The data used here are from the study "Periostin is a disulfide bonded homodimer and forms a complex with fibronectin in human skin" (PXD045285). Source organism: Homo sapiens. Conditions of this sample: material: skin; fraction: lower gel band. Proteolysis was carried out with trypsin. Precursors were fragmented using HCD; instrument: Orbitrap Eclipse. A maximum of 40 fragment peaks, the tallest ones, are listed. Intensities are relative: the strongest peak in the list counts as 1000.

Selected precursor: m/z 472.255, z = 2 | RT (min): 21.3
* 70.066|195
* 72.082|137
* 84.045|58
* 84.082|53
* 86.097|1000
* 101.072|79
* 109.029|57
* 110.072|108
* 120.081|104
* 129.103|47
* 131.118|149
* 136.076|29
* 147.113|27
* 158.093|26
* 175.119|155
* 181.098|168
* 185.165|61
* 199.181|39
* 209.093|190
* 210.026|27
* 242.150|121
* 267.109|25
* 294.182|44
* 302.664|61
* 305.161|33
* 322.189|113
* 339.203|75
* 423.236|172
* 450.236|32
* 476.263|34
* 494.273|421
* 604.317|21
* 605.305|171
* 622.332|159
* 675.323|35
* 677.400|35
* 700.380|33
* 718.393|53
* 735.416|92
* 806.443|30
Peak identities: 175.119 = y1; 322.189 = y2; 423.236 = y3; 494.273 = y4; 622.332 = y5; 735.416 = y6; 209.093 = b2; 450.236 = b4; 158.093 = y1-NH3; 305.161 = y2-NH3; 476.263 = y4-H2O; 605.305 = y5-NH3; 302.664 = y5-H2O²⁺; 718.393 = y6-NH3; 84.045 = a1; 181.098 = a2; 294.182 = a3; 242.150 = internal LQ; 339.203 = internal PLQ; 70.066 = imm(P); 86.097 = imm(L/I); 101.072 = imm(Q); 120.081 = imm(F)
Proposed sequence: [-17.0265]-QPLQATFR (99%)
PTMs: cyclisation to pyroglutamate on the N-terminus
Intensity explained: 80%
Bond coverage: 6 of 7
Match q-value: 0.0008
Precursor neutral mass: 942.495 Da